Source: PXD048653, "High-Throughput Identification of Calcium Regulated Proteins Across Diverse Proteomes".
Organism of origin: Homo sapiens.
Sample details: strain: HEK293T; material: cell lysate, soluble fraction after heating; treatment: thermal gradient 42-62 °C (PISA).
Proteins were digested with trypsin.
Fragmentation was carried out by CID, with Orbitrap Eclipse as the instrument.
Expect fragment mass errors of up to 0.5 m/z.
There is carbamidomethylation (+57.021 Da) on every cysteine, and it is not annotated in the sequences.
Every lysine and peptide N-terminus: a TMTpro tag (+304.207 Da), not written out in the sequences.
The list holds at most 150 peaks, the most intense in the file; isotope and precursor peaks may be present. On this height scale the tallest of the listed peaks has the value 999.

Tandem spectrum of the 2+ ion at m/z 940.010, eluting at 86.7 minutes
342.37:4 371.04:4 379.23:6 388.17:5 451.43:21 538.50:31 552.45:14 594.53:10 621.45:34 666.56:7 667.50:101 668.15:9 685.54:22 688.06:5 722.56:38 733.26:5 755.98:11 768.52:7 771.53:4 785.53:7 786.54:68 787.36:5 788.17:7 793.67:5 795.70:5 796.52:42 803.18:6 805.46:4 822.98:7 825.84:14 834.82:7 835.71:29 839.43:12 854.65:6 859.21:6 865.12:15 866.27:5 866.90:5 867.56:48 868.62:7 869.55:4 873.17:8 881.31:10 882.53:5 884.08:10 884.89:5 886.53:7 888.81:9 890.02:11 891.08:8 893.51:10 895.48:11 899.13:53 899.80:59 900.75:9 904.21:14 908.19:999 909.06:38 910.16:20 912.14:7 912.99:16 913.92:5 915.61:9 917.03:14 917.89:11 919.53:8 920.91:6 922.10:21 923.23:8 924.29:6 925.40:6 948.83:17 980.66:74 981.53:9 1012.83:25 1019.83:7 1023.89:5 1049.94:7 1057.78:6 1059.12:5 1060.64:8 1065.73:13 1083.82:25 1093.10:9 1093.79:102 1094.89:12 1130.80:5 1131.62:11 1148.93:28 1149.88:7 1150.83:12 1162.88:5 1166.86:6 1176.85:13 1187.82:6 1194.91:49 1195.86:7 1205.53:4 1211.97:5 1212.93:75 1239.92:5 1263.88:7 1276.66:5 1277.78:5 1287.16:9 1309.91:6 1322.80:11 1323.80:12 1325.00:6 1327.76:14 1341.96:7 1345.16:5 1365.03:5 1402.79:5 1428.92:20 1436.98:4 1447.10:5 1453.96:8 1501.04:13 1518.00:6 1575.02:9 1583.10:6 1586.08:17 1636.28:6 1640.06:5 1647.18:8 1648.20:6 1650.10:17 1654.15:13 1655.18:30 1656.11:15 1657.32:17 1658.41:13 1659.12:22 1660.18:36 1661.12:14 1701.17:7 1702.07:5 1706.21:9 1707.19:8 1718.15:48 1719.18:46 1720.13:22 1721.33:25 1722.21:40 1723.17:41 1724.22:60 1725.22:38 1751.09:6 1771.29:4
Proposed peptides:
1. GW(+3.99)DEALLTM(+15.99)SK - 0.90
Modified residues: oxidation to kynurenine on W2 and oxidation on M9
Theoretical neutral mass: 1878.0054 Da
Share of listed intensity explained: 22%
Cleavages seen: 8 of 10
Protein match: Peptidyl-prolyl cis-trans isomerase FKBP3 (FKBP3, Q00688)
Position in protein: 174-184
Protein's organism: Homo sapiens
Neutral mass: 1878.005 Da
Order taken from the database: G1-D3
What each peak is:
m/z 451.43: y1
m/z 538.50: y2
m/z 667.50: b3
m/z 685.54: y3
m/z 786.54: y4
m/z 787.36: y4 M+1
m/z 796.52: b4
m/z 867.56: b5
m/z 868.62: b5 M+1
m/z 899.80: y5
m/z 900.75: y5 M+1
m/z 980.66: b6
m/z 981.53: b6 M+1
m/z 1012.83: y6
m/z 1083.82: y7
m/z 1093.79: b7
m/z 1094.89: b7 M+1
m/z 1212.93: y8